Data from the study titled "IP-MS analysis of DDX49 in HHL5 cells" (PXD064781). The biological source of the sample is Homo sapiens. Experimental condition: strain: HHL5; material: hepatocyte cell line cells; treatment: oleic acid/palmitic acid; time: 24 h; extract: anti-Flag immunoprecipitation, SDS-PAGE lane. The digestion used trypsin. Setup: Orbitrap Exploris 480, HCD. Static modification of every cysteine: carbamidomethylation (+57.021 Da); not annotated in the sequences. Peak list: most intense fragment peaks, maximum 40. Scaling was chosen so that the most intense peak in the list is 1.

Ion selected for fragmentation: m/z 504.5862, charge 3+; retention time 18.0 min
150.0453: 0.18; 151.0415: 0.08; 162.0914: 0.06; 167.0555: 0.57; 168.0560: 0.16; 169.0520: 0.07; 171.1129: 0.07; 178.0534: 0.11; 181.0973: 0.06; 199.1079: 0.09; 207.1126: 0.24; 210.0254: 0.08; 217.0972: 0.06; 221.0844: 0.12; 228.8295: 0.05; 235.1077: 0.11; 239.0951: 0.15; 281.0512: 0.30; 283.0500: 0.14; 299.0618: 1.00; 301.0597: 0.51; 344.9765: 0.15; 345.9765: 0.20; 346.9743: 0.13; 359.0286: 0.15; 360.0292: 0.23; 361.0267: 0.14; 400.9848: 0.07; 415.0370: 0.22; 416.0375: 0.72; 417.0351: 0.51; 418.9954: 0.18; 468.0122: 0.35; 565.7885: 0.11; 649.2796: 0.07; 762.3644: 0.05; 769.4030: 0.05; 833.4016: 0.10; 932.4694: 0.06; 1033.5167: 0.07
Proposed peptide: FSFPTVALHSM[+15.9949]MK - 0.55 or FSFPTVALHSMM[+15.9949]K - 0.35
The site of the modification is ambiguous.
Source protein: Probable ATP-dependent RNA helicase DDX49 (DDX49, Q9Y6V7); Organism: Homo sapiens; Measured neutral mass: 1510.737 Da
What each peak is, assuming the first:
a(2)	207.1126
b(2)	235.1077
y(10)++	565.7885
y(7)	833.4016
y(5)	649.2796
y(9)	1033.5167
y(8)	932.4694
b(2)-H2O	217.0972
y(7)-CH4SO	769.4030
y(6)	762.3644